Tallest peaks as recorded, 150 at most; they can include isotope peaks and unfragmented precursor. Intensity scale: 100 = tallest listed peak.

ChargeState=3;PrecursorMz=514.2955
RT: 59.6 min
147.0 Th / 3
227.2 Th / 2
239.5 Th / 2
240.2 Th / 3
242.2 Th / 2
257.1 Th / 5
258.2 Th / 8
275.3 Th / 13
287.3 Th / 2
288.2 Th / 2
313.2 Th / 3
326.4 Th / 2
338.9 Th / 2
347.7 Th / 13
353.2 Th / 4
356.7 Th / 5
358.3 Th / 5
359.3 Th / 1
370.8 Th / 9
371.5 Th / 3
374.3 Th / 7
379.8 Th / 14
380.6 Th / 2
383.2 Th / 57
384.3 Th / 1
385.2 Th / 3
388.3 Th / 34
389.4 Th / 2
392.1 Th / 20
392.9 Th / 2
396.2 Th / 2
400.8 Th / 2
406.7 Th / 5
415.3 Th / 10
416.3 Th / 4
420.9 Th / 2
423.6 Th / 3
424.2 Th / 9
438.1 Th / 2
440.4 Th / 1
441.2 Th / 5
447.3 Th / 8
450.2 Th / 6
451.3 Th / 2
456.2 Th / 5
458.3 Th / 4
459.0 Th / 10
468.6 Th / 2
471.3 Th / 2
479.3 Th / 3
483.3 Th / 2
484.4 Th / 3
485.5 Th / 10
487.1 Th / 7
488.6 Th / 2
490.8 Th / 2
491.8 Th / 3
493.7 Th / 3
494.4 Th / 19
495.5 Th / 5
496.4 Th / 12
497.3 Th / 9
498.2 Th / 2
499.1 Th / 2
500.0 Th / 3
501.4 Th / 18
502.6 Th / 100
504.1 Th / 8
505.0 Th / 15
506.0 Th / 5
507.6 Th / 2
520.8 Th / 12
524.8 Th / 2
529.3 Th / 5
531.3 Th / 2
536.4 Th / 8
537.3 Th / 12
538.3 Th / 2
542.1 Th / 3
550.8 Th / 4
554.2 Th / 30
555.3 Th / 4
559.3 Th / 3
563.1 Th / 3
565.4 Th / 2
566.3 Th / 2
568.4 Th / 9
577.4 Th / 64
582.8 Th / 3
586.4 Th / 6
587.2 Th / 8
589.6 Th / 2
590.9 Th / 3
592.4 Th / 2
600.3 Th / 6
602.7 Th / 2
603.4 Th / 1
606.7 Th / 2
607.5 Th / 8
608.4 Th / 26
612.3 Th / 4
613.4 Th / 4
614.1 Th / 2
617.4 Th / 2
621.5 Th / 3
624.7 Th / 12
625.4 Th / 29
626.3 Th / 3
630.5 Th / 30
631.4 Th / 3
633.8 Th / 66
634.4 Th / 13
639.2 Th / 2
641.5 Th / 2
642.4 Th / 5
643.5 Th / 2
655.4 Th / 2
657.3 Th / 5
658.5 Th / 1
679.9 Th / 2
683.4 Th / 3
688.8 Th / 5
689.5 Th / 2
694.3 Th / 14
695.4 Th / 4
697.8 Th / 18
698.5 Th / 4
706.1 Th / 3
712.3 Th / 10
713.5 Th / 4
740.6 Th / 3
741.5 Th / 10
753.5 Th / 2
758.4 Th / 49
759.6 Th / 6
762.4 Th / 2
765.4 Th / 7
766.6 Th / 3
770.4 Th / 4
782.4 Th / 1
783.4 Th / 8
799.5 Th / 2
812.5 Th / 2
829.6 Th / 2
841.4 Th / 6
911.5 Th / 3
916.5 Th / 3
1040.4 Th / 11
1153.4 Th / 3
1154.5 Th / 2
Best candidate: QQLAIASAQELLQK
Certainty: secure
Could also be: none found
Chemical formula: C67H117N19O22 | Error: +1.7 ppm | Intensity explained: 54% | Bond coverage: 9 of 13 | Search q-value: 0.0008 | Source protein: Mitochondrial import inner membrane translocase subunit (CGI_10011086, K1RCL2) | Organism: Magallana gigas | Neutral mass: 1539.865 Da | Order taken from the database: Q1-A4, Q13-K14
Explained peaks:
- b12²⁺, 633.8
- b11²⁺, 577.4
- b8-H2O²⁺, 383.2
- y6, 758.4
- y3, 388.3
- b5, 554.2
- y5, 630.5
- b6, 625.4
- b6-NH3, 608.4
- b8²⁺, 392.1
- y9²⁺, 494.4
- y4, 501.4
- y6²⁺, 379.8
- b7-H2O²⁺, 347.7
- y2, 275.3
- b10²⁺, 520.8
- b5-NH3, 537.3
- b10, 1040.4
- b7, 712.3
- y9-H2O²⁺, 485.5
- y7²⁺, 415.3
- y8²⁺, 459.0
- b11-H2O²⁺, 568.4
- b4-NH3, 424.2
- b8, 783.4
- b6-H2O, 607.5
- b9-H2O²⁺, 447.3
- y6+i, 759.6
- b4, 441.2
- b7+i, 713.5
- b5+i, 555.3
- y8, 916.5
- b9, 911.5
- b6+i, 626.3
- y5+i, 631.4
- y7, 829.6
- y3+i, 389.4
- b5-NH3+i, 538.3

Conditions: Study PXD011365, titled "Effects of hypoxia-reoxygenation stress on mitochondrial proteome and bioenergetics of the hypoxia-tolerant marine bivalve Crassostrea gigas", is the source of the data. Organism of origin: Magallana gigas. Conditions of this sample: material: gill mitochondria. The protein sample was treated with trypsin for digestion. Fragmented using CID. Low-resolution MS/MS; allow 0.5 m/z on fragment masses.